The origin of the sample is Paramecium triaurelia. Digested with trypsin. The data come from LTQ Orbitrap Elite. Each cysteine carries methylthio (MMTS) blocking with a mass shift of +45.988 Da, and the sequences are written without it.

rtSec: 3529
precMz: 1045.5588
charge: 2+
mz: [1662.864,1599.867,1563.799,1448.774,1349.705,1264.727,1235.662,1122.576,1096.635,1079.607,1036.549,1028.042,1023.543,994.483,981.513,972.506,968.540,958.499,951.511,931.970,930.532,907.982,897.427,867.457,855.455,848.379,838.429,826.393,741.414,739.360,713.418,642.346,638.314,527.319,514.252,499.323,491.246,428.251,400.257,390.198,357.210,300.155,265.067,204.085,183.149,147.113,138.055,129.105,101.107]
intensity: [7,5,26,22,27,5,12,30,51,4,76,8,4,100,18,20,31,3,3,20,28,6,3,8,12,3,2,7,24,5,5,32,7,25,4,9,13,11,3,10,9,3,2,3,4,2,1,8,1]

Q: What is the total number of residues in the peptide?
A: 19 residues long.

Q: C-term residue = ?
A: Lysine (K)

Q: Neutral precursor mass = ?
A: Take the m/z, subtract 1.00728, multiply what remains by 2, and you get 2089.103 Da.

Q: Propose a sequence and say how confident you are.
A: KVEAVDVNLKPASTFTNEK
ID confidence: 0.99

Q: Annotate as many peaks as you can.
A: {"994.483": "y9", "1036.549": "prec-18(2+)", "1096.635": "b10", "642.346": "b6", "968.540": "b9", "1122.576": "y10", "1349.705": "y12", "1563.799": "y14", "527.319": "b5", "741.414": "b7", "1448.774": "y13", "972.506": "b18(2+)", "931.970": "y17(2+)", "981.513": "y18(2+)", "491.246": "y4", "855.455": "b8", "1235.662": "y11", "428.251": "b4", "390.198": "y3", "357.210": "b3", "499.323": "a5", "867.457": "y16(2+)", "826.393": "y7", "638.314": "y5", "1662.864": "y15", "907.982": "b17(2+)", "739.360": "y6", "1599.867": "b15", "1264.727": "b12", "713.418": "a7", "1079.607": "b10-17", "951.511": "b9-17", "300.155": "int. VEA", "400.257": "a4", "897.427": "y8", "838.429": "b8-17", "147.113": "y1", "101.107": "a1"}

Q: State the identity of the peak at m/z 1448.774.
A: m/z 1448.774 represents y13, namely the last 13 residues (VNLKPASTFTNEK), charge 1+.

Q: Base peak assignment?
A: The m/z 994.483 peak is y9, meaning the last 9 residues (PASTFTNEK), charge 1+.

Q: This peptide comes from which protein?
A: Uncharacterized protein (POCTA_138.1.T0710179, A0A8S1VPL6, Paramecium octaurelia), residues 210 to 228 (shared; other genes: 1).